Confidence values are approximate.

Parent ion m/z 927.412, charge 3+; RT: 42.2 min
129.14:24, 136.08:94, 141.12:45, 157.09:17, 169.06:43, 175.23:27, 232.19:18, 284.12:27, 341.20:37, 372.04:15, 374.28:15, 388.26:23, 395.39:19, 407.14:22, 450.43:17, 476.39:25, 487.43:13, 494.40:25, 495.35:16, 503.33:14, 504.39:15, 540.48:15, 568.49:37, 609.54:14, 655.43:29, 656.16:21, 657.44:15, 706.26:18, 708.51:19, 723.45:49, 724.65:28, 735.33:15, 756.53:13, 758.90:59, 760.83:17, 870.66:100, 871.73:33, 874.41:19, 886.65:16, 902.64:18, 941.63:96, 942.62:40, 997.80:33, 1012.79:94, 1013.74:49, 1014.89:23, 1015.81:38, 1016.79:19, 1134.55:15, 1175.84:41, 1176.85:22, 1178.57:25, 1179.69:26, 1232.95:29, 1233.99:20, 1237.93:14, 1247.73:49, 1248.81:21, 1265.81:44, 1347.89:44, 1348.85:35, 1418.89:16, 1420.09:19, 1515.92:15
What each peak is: 136.08 (immonium Y); 175.23 (y1); 232.19 (y2); 372.04 (b7(2+)); 395.39 (y3); 494.40 (y4); 540.48 (a5); 568.49 (b5); 609.54 (y5); 655.43 (b6); 708.51 (b14-H2O(2+)); 723.45 (y6); 870.66 (y7); 871.73 (y7 M+1); 886.65 (b9); 941.63 (y8); 942.62 (y8 M+1); 1012.79 (y9); 1013.74 (y9 M+1); 1015.81 (b10); 1016.79 (b10 M+1); 1175.84 (y10); 1176.85 (y10 M+1); 1178.57 (b11); 1232.95 (y11); 1233.99 (y11 M+1); 1247.73 (b12-H2O); 1248.81 (b12-H2O M+1); 1265.81 (b12); 1347.89 (y12); 1348.85 (y12 M+1); 1418.89 (y13); 1515.92 (y14)
Assignment: LSTEHSSGSEYSPADGYAAFNN[+0.9840]VYGR (90%); or LSTEHSSGSEYSPADGYAAFN[+0.9840]NVYGR (5%)
The fragments leave the site open.
Modified residues: deamidation on N22
Chemical formula: C120H170N32O45
Theoretical neutral mass: 2779.1998 Da

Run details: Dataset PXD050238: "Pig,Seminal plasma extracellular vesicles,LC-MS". The sample derives from Sus scrofa domesticus. Experimental condition: strain: Yorkshire; material: seminal plasma extracellular vesicles; extract: ultracentrifugation-isolated vesicles, urea lysis, FASP trypsin digest. Cleavage enzyme: trypsin. The peptide ions were fragmented by HCD; the mass spectrometer was Orbitrap Fusion. Low-resolution MS/MS; allow 0.5 m/z on fragment masses.